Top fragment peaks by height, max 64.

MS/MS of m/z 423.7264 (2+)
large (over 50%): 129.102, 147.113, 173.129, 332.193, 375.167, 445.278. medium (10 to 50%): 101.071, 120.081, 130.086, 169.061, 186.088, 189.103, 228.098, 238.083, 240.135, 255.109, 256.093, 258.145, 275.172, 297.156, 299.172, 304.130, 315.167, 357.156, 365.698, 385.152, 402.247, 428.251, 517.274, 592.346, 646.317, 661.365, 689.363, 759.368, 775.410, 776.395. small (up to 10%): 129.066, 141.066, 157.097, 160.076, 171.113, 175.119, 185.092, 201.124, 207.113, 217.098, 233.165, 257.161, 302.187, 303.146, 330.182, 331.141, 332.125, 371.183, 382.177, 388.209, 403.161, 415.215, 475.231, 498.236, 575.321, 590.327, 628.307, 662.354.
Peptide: ANS(-18.01)FLGQK
Certainty: 90%
Mods: dehydration on S3
Molecular formula: C38H59N11O11
Calculated monoisotopic mass: 845.4396 Da
Precursor error: -1.5 ppm
Cleavages seen: 7 of 7
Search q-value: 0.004
Order not fixed by the main ion series: none
Assigned peaks: [(101.07, "immonium Q"), (120.08, "immonium F"), (129.10, "y1-H2O"), (130.09, "y1-NH3"), (147.11, "y1"), (169.06, "b2-NH3"), (171.11, "LG internal"), (186.09, "b2"), (189.10, "S(-18.01)F-CO internal"), (217.10, "S(-18.01)F internal"), (238.08, "b3-NH3"), (255.11, "b3"), (257.16, "y2-H2O"), (258.15, "y2-NH3"), (275.17, "y2"), (299.17, "LGQ internal"), (315.17, "y3-NH3"), (330.18, "S(-18.01)FL internal"), (331.14, "NS(-18.01)F internal"), (332.19, "y3"), (385.15, "b4-NH3"), (388.21, "y7²⁺"), (415.22, "p-NH3²⁺"), (428.25, "y4-NH3"), (445.28, "y4"), (498.24, "b5-NH3"), (575.32, "y5-NH3"), (592.35, "y5"), (661.37, "y6"), (775.41, "y7")]

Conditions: Organism of origin: Mus musculus. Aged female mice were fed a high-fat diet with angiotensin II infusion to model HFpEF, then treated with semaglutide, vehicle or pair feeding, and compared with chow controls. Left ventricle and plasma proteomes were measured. Proteins from plasma digested with trypsin, peptides fractionated offline (Dionex Ultimate 3000), separated by Easy-nLC 1200 and measured on Orbitrap Exploris 480 or Q Exactive HF; DDA library runs, DIA for samples. The sample: material: blood plasma. Digestion was done with trypsin. Tandem mass spectra were obtained by HCD.